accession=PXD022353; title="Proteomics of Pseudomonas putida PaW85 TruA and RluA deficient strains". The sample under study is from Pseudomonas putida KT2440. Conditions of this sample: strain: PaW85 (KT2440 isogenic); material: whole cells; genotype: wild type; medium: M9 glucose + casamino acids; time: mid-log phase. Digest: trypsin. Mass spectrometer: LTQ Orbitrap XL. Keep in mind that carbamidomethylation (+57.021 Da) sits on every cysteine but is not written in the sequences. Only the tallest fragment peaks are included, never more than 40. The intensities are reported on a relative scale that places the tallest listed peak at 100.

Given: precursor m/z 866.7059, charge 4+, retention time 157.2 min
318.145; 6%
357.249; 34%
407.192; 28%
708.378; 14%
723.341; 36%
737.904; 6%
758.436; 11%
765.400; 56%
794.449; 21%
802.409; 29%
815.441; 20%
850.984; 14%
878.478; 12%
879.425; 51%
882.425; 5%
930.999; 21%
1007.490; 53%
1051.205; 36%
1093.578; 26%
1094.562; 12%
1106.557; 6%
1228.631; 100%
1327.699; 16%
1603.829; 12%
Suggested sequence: ALKPGARPLDETPGAILCPADGAVSQLGPIEHGR, probability 90%
Formula: C150H247N45O47S
Calculated monoisotopic mass: 3462.8042 Da
Matched intensity: 40%
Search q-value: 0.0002
Order not fixed by the main ion series: A1-K3, P4-A15, P19-V24, S25-Q26, P29-R34
Labelled peaks: 708.38 is y6, 765.40 is y7, 878.48 is y8, 1093.58 is y10, 1603.83 is y16, 802.41 is y16²⁺, 882.43 is y17²⁺, 1051.21 is y31³⁺, 737.90 is b15²⁺, 794.45 is b16²⁺, 850.98 is b17²⁺, 931.00 is b18²⁺